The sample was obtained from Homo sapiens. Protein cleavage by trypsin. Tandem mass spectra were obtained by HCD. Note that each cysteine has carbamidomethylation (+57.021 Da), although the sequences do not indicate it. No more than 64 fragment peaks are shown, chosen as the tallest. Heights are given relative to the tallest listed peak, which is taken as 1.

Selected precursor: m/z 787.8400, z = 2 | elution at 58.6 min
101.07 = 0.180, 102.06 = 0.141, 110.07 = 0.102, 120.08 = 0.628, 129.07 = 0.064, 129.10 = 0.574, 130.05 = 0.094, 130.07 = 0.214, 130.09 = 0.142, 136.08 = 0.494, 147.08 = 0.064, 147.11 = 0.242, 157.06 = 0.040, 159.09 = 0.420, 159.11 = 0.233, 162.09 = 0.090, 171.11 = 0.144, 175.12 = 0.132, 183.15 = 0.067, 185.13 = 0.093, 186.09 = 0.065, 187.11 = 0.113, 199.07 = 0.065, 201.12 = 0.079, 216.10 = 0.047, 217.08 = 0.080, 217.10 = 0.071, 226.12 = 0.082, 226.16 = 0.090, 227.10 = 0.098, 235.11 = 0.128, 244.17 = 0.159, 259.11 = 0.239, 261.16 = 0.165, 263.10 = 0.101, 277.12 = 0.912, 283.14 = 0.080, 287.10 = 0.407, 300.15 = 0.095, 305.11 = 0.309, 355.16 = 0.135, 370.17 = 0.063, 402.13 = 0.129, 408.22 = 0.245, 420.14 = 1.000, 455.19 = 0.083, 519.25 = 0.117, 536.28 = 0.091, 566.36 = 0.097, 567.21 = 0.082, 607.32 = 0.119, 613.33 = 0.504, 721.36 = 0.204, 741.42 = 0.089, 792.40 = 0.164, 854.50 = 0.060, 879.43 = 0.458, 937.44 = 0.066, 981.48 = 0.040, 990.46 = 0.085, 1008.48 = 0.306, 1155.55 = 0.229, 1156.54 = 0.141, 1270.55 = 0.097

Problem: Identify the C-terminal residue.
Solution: Lysine, K.

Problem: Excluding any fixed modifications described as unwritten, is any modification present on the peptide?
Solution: Yes, the peptide bears acetylation on the N-terminus.

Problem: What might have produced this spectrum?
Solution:
1) [Acetyl]-DFDFESANAQFNK - almost certain, 99%

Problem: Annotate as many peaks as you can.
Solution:
101.07 immonium Q
102.06 immonium E
120.08 immonium F
129.10 y1-H2O
130.05 a1
130.09 y1-NH3
147.11 y1
186.09 int(AN)
199.07 int(ES-H2O)
217.08 int(ES)
235.11 int(FD-CO)
261.16 y2
263.10 int(FD)
277.12 a2
287.10 b2-H2O
305.11 b2
402.13 b3-H2O
408.22 y3
420.14 b3
519.25 y4-NH3
536.28 y4
567.21 b4
607.32 y5
721.36 y6
792.40 y7
879.43 y8
990.46 y9-H2O
1008.48 y9
1155.55 y10